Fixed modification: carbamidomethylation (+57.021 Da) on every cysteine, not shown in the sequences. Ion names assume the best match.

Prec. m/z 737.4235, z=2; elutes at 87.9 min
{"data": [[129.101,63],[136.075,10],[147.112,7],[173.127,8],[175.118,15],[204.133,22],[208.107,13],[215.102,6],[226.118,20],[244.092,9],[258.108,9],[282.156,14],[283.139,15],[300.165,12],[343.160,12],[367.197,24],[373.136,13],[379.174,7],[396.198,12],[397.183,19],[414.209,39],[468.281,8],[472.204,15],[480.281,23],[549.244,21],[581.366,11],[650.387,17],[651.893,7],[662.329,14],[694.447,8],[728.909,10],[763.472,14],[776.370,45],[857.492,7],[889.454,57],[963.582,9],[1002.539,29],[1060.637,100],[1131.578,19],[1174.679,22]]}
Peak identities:
m/z 147.112: y1 +K
m/z 204.133: y2 +G
m/z 367.197: y3 +Y
m/z 480.281: y4 +L
m/z 650.387: y6 +GI
m/z 763.472: y7 +L
m/z 963.582: y9 +SL
m/z 1060.637: y10 +P
m/z 1174.679: y11 +N
m/z 651.893: y12 2+ +K
m/z 300.165: b3 +GNK
m/z 414.209: b4 +N
m/z 129.101: y1-H2O
m/z 282.156: b3-H2O
m/z 283.139: b3-NH3
m/z 396.198: b4-H2O
m/z 397.183: b4-NH3
m/z 728.909: precursor-NH3 2+
m/z 468.281: int(PSLLG)
m/z 581.366: int(PSLLGI)
m/z 136.075: imm(Y)
Putative IDs:
1) GNKNPSLLGILYGK	0.99
Modified residues: none
Calculated monoisotopic mass: 1472.8351 Da
Intensity explained: 58%
Bonds covered: 10 of 13
Protein match: 1-acyl-sn-glycerol-3-phosphate acyltransferase gamma (AGPAT3, Q9NRZ7)
Position in protein: 234-247
Taxon: Homo sapiens
Residues the ladder does not order: G1-N2, S6-L7, G9-I10

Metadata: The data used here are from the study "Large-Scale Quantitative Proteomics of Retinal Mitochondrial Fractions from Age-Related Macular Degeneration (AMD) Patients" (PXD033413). The sample was obtained from Homo sapiens. Conditions of this sample: material: retinal pigment epithelium, organelle-enriched fraction; clinical group: early AMD (Minnesota Grading System stage 2). Proteolysis: trypsin. The spectra were recorded on Orbitrap Fusion Lumos.